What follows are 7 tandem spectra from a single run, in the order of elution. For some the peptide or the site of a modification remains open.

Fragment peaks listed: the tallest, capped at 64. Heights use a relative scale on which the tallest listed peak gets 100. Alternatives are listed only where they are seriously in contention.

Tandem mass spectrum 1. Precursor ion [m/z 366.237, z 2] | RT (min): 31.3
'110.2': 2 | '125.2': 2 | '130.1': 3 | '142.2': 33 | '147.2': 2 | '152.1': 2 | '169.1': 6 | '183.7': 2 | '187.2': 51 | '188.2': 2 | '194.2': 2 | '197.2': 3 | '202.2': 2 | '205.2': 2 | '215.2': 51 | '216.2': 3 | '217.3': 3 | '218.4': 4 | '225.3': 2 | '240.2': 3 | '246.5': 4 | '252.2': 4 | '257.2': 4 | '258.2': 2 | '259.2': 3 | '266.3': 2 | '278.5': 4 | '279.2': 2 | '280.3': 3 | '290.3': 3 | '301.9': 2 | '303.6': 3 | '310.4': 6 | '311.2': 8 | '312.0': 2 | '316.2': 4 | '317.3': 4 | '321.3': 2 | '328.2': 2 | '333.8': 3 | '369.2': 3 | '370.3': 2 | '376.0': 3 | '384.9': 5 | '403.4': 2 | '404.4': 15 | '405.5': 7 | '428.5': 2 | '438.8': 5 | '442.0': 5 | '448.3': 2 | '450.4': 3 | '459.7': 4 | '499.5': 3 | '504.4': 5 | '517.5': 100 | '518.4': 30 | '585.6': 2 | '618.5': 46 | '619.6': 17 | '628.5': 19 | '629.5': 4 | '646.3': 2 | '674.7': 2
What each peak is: 517.5 (y(5)); 215.2 (b(2)); 187.2 (a(2)); 618.5 (y(6)); 518.4 (y(5) M+1); 619.6 (y(6) M+1); 404.4 (y(4)); 310.4 (b(3)-H2O); 317.3 (y(3)); 197.2 (b(2)-H2O); 328.2 (b(3)); 147.2 (y(1))
Possible peptides:
#1 ITLSVAK - fairly confident
Intensity explained: 61%

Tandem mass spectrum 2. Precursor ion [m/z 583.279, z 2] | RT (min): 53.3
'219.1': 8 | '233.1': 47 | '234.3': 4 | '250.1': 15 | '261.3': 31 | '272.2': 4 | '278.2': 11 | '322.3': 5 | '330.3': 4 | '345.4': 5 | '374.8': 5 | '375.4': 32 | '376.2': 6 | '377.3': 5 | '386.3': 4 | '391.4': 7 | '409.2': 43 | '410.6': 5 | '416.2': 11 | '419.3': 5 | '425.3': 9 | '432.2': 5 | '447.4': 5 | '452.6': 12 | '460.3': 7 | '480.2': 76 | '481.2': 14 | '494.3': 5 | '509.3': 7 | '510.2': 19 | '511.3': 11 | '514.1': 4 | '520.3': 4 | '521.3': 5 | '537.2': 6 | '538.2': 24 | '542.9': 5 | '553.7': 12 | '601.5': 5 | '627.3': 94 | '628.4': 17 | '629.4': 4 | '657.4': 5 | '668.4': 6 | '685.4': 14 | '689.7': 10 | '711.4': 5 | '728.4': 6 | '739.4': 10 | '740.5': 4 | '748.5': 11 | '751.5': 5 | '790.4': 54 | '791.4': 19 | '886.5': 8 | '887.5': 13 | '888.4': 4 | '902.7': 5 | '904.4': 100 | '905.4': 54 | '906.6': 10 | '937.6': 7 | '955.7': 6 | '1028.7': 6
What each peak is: -
Possible peptides: no confident match

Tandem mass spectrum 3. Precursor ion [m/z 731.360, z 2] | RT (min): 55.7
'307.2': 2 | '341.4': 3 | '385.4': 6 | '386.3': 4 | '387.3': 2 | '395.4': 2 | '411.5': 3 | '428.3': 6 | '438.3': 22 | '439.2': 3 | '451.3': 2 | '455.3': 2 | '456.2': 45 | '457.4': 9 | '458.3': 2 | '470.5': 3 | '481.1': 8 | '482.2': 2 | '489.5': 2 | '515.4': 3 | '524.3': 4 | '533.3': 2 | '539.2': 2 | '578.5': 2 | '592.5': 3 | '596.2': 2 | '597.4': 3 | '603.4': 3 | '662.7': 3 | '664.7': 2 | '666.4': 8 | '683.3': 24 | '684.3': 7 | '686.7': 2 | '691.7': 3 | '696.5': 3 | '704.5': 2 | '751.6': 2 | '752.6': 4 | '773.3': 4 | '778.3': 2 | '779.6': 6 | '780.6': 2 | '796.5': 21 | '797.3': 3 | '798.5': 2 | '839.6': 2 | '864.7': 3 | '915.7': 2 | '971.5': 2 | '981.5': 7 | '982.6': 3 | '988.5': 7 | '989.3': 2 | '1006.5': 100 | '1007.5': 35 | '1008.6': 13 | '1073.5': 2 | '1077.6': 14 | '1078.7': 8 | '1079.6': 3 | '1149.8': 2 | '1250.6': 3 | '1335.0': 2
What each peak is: -
Possible peptides: no reliable match

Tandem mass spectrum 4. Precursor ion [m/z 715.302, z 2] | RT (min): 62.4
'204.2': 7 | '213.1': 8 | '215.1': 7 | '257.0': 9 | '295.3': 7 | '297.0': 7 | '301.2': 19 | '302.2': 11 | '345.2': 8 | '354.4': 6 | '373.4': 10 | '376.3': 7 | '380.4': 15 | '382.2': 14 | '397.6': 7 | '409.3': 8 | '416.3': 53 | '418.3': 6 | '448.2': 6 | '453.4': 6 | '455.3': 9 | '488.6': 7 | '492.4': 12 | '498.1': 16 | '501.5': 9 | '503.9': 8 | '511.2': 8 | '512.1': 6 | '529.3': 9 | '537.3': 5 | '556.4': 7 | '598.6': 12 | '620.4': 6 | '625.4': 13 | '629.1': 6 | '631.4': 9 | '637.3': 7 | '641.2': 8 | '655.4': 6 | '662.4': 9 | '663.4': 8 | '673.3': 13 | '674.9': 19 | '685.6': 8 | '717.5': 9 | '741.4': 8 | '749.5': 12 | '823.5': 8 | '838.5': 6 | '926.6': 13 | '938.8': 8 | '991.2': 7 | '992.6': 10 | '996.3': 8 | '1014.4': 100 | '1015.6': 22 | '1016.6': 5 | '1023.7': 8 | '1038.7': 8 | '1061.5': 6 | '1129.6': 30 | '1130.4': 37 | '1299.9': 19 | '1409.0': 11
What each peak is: 1014.4 (b(9)); 416.3 (y(4)); 1129.6 (b(10)); 1015.6 (b(9) M+1); 301.2 (y(3)); 625.4 (y(6)-NH3); 673.3 (b(6)); 529.3 (y(5)); 511.2 (y(5)-H2O); 996.3 (b(9)-H2O); 204.2 (y(2)); 295.3 (b(2)); 655.4 (b(6)-H2O); 1061.5 (y(10)-NH3)
Possible peptides:
#1 M(ox)FGSSM(ox)DLIDPGQ - fairly confident
Intensity explained: 39%
Protein match: cAMP-dependent protein kinase type II-alpha regulatory subunit (PRKAR2A, C1PIG4)

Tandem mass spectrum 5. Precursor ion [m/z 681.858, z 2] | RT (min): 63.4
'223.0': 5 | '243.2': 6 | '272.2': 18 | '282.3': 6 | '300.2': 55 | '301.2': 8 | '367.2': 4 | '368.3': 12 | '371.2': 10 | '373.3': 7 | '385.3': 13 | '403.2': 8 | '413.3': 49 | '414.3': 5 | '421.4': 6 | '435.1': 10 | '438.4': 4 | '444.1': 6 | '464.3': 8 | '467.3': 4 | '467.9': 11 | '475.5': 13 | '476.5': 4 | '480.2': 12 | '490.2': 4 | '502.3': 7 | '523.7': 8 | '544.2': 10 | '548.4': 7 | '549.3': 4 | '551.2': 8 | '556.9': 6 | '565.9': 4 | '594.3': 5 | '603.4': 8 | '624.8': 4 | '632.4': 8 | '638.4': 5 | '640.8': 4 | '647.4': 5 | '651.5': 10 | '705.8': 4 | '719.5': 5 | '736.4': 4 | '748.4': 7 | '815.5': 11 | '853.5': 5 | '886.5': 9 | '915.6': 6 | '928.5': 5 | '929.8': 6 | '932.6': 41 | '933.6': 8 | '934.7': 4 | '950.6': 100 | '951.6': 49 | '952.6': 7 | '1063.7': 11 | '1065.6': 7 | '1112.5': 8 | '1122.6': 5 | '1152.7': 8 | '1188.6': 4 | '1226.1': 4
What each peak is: -
Possible peptides: unknown

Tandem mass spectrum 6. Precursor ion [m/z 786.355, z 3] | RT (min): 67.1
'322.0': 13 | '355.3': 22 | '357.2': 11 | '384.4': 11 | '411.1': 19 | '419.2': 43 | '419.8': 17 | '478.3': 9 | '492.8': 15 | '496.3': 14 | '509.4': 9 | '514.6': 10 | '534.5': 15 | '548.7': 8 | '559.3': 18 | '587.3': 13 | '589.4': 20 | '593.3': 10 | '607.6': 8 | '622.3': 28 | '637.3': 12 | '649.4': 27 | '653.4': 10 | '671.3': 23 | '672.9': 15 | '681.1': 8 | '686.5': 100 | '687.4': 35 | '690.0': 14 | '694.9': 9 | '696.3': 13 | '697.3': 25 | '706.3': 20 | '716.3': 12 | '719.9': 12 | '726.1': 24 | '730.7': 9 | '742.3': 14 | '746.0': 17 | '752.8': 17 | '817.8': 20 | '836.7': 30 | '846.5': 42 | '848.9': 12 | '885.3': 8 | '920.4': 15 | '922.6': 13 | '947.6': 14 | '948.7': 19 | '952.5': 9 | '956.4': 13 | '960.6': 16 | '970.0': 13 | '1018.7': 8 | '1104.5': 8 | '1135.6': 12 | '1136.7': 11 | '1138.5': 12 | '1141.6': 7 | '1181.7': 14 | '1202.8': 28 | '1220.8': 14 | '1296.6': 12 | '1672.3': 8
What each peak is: -
Possible peptides: unknown

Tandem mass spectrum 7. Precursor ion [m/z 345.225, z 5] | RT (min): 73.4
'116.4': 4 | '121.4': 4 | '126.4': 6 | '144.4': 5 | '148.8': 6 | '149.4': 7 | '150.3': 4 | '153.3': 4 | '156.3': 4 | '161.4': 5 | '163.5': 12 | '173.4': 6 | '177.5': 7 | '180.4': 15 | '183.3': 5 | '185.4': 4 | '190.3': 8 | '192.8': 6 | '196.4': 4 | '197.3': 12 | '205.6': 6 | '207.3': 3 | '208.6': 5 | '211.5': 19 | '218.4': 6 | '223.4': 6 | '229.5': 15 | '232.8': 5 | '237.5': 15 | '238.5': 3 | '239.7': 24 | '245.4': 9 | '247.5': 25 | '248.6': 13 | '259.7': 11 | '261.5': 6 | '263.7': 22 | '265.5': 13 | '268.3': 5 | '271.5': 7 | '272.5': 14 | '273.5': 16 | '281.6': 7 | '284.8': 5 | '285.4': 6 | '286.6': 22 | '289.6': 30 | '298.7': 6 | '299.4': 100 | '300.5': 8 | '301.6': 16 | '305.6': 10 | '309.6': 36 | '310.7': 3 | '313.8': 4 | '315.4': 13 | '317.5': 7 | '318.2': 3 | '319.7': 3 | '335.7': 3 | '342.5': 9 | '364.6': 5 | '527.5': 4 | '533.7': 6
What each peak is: -
Possible peptides: none found

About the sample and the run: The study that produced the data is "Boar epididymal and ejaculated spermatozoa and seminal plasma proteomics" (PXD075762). The material is from Sus scrofa domesticus. The study characterises the proteomes of boar epididymal spermatozoa, ejaculated spermatozoa and seminal plasma to identify seminal plasma proteins bound to ejaculated sperm. Pooled samples from several boars were separated by SDS-PAGE into 20 gel bands each, and each band was analysed by nanoLC-MS/MS, in technical triplicate for the sperm samples. Sample conditions: strain: Pietrain; material: epididymal spermatozoa; health: mature fertile; fraction: gel band 19; extract: SDS extraction, SDS-PAGE in-gel tryptic digest. Proteolysis was carried out with trypsin. Mass spectrometer: LTQ Orbitrap Velos. Fragmentation method: CID. Fragment tolerance: 0.5 m/z.